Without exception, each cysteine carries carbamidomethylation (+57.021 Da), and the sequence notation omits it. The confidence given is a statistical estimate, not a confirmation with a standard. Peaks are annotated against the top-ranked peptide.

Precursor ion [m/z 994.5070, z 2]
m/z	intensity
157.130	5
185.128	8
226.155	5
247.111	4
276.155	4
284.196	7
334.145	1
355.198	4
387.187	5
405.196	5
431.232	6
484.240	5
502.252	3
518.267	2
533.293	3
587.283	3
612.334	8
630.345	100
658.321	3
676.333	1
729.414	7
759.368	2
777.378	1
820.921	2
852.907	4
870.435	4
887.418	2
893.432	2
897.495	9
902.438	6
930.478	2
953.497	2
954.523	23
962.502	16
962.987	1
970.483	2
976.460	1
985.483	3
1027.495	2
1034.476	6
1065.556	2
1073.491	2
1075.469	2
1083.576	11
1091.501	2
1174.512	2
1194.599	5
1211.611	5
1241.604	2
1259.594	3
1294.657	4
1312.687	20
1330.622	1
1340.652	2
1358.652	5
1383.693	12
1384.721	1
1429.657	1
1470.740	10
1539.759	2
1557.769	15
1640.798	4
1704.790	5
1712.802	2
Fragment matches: 157.130 a2+, 185.128 b2+, 226.155 PK internal, 247.111 VM[Oxidation] internal, 276.155 y2+, 284.196 b3+, 334.145 VM[Oxidation]S internal, 355.198 PKE internal, 387.187 y3-H2O+, 405.196 y3+, 431.232 b4+, 484.240 PKEE internal, 518.267 b5+, 533.293 y4+, 587.283 b6-H2O+, 612.334 y5-H2O+, 630.345 y5+, 658.321 b7-H2O+, 676.333 b7+, 729.414 y6+, 759.368 b8-H2O+, 777.378 b8+, 852.907 y16++, 887.418 b9-H2O+, 893.432 y17-H2O++, 897.495 y8+, 902.438 y17++, 954.523 y9+, 962.502 precursor-CH4SO++, 970.483 b10-CH4SO+, 985.483 precursor-H2O++, 1034.476 b10+, 1065.556 y10-H2O+, 1073.491 b11-H2O+, 1083.576 y10+, 1091.501 b11+, 1194.599 y11-NH3+, 1211.611 y11+, 1259.594 b13+, 1294.657 y12-H2O+, 1312.687 y12+, 1340.652 b14-H2O+, 1358.652 b14+, 1383.693 y13+, 1470.740 y14+, 1539.759 y15-H2O+, 1557.769 y15+, 1640.798 y16-CH4SO+, 1704.790 y16+
Assignment: AIVM[Oxidation]SSATQEGPAVPKEEK
Estimated probability: 99%
Modified residues: oxidation on M4 | Monoisotopic mass: 1986.9932 Da | Mass error: +3.1 ppm | Matched intensity: 93% | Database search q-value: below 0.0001 | Taxon: Sordaria macrospora | Residues the ladder does not order: A1-I2, P12-A13, E18-K19

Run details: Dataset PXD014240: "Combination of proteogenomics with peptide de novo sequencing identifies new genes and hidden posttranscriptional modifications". The sample originates from Sordaria macrospora. The sample: strain: R19027 (wild type); genotype: wild type; genome: PRJNA391581; material: mycelium; time: 7 days; medium: BMM liquid medium; method: trypsin digestion, pH 8. The proteins underwent trypsin digestion.